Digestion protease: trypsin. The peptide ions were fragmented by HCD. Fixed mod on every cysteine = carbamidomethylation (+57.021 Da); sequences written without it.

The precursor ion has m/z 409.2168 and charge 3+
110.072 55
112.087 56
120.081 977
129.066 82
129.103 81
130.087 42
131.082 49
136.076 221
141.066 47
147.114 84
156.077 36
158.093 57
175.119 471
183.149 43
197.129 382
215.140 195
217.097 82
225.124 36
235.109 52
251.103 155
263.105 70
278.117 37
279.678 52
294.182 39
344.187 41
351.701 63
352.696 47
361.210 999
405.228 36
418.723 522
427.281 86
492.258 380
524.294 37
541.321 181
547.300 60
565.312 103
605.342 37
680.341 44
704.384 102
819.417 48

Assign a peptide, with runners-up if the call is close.
1. ELFDYNLRR	99%

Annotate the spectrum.
imm. R-17 112.087
imm. F 120.081
imm. Y 136.076
y1-17 158.093
y1 175.119
a2 215.140
b2-18 225.124
internal-FD-28 235.109
internal-FD 263.105
internal-YN 278.117
y4^2+ 279.678
y5-17^2+ 352.696
y5^2+ 361.210
y6^2+ 418.723
y3-17 427.281
y7^2+ 492.258
y4-17 541.321
internal-YNLR 547.300
y5-17 704.384
y6-17 819.417

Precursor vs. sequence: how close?
The mass error is +2.8 ppm, as the calculated m/z is 409.2157.

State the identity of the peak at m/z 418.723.
m/z 418.723 is y6^2+: the last 6 residues (DYNLRR), charge 2+.

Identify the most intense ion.
At m/z 361.210 the ion is y5^2+, which denotes the last 5 residues (YNLRR), charge 2+.